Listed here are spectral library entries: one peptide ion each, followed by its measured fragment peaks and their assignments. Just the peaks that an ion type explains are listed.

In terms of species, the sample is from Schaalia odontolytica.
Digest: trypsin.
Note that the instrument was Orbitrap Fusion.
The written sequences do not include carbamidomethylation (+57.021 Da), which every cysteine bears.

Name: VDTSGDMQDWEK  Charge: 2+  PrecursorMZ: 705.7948
129.101:40 <y_1-H2O>;130.086:29 <y_1-NH3>;147.112:76 <y_1>
159.091:89 <immonium W>;161.091:56 <int TS-CO>;171.076:53 <int TS-H2O>
187.107:152 <a_2>;189.086:73 <int TS>;215.102:263 <b_2>
217.079:46 <int DT>;244.092:26 <int QD>;258.145:28 <y_2-H2O>
276.154:42 <y_2>;298.138:40 <b_3-H2O>;316.153:60 <b_3>
361.132:25 <int DTSG>;375.133:23 <int DMQ>;385.171:40 <b_4-H2O>
462.235:183 <y_3>;577.259:203 <y_4>;688.294:41 <y_5-NH3>
836.358:390 <y_6>;951.384:216 <y_7>;1008.408:999 <y_8>
1095.439:805 <y_9>;1178.481:83 <y_10-H2O>;1196.489:668 <y_10>
1293.508:223 <y_11-H2O>;1311.515:210 <y_11>
Match confidence: high

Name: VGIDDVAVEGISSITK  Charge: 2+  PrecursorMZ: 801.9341
129.102:19 <a_2>;143.117:29 <int GI-CO>;147.112:19 <y_1>
157.096:25 <b_2>;171.112:29 <int GI>;229.118:25 <int ID>
248.159:56 <y_2>;270.180:27 <b_3>;286.139:59 <int GID>
300.154:20 <int AVE>;330.130:35 <int DDV>;344.143:33 <int IDD>
385.207:115 <b_4>;401.166:116 <int GIDD>;448.275:50 <y_4>
482.224:100 <b_5-H2O>;500.234:177 <b_5>;535.312:141 <y_5>
581.295:32 <b_6-H2O>;599.299:45 <b_6>;642.345:24 <a_7>
648.391:30 <y_6>;652.329:35 <b_7-H2O>;670.338:116 <b_7>
705.413:272 <y_7>;769.417:16 <b_8>;834.456:452 <y_8>
933.524:460 <y_9>;955.482:20 <b_10>;1004.561:999 <y_10>
1103.628:208 <y_11>;1218.656:204 <y_12>;1333.684:372 <y_13>
1503.777:34 <y_15>
Match confidence: high

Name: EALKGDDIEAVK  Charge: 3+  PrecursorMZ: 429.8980
129.102:320 <y_1-H2O>;130.086:110 <y_1-NH3>;143.118:136 <int AV-CO>
147.113:238 <y_1>;171.113:40 <int AV>;173.056:19 <int GD>
173.092:51 <a_2>;183.076:46 <b_2-H2O>;201.087:99 <b_2>
215.138:10 <int IE-CO>;228.170:19 <y_2-H2O>;242.186:52 <int LK>
243.134:16 <int IE>;246.181:109 <y_2>;282.145:13 <int EAV-H2O>
288.081:28 <int GDD>;300.154:18 <int EAV>;314.168:22 <b_3>
317.218:166 <y_3>;414.235:13 <int LKGD>;416.177:137 <int KGDD>
424.255:22 <b_4-H2O>;428.250:236 <y_4-H2O>;446.260:438 <y_4>
479.249:12 <y_9-NH3^2+>;481.277:46 <b_5-H2O>;559.347:62 <y_5>
596.303:188 <b_6-H2O>;674.372:40 <y_6>;711.330:999 <b_7-H2O>
729.338:79 <b_7>;789.398:12 <y_7>;824.417:52 <b_8-H2O>
828.413:20 <y_8-H2O>;846.419:160 <y_8>;974.516:110 <y_9>
Match confidence: high

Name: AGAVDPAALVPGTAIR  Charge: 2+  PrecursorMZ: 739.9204
129.066:12 <b_2>;155.081:22 <int PG>;169.097:12 <int PA>
175.119:14 <y_1>;200.103:76 <b_3>;240.134:22 <int PAA>
271.176:51 <y_2-NH3>;284.124:14 <int DPA>;286.139:22 <int AVD>
299.171:24 <b_4>;343.160:14 <int GAVD>;353.218:48 <int PAAL>
355.159:18 <int DPAA>;414.197:50 <b_5>;452.286:41 <int PAALV>
582.289:27 <b_7>;614.361:460 <y_6>;653.324:39 <b_8>
713.430:185 <y_7>;766.408:48 <b_9>;826.512:209 <y_8>
865.478:24 <b_10>;897.551:180 <y_9>;968.588:93 <y_10>
1065.640:999 <y_11>;1180.666:328 <y_12>
Match confidence: high